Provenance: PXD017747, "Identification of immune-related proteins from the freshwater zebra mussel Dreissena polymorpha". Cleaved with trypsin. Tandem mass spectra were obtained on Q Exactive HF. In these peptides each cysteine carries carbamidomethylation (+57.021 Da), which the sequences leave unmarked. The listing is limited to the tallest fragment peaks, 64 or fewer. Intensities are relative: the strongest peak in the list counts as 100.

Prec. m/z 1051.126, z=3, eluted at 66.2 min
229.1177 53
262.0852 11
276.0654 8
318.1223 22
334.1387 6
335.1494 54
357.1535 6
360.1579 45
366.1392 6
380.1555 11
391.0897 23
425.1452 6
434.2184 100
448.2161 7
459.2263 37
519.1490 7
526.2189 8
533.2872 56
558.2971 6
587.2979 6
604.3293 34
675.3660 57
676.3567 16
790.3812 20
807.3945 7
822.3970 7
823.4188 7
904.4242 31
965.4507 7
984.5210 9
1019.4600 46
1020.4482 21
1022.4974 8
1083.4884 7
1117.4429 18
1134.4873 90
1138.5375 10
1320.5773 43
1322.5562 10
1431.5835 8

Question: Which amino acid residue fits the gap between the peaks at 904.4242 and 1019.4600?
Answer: The separation is 115.0358, consistent with aspartate (D) at residue mass 115.0269.

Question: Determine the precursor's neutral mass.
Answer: 3150.356 Da; that is (m/z − 1.00728) times 3.

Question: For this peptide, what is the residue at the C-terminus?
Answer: R (arginine).

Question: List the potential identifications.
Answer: VEMVVNNQQGTICDDQWDDNDAAVVCR
Reliability: 99%
Alternatives: none found

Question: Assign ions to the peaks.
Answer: y2 = 335.1494, y3 = 434.2184, y4 = 533.2872, y5 = 604.3293, y6 = 675.3660, y7 = 790.3812, y8 = 904.4242, y9 = 1019.4600, y10 = 1134.4873, y11 = 1320.5773, b2 = 229.1177, b3 = 360.1579, b4 = 459.2263, b5 = 558.2971, y2-NH3 = 318.1223, y5-NH3 = 587.2979, y10-NH3 = 1117.4429, y12-NH3 = 1431.5835, internal-CD = 276.0654, internal-NNQ = 357.1535, internal-CDD = 391.0897, internal-CDDQ = 519.1490

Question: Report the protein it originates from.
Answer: SRCR domain-containing protein (DPMN_026702, A0A9D4LTW9), residues 331 to 357.

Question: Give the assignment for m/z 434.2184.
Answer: m/z 434.2184, ion y3, the last 3 residues (VCR), charge 1+.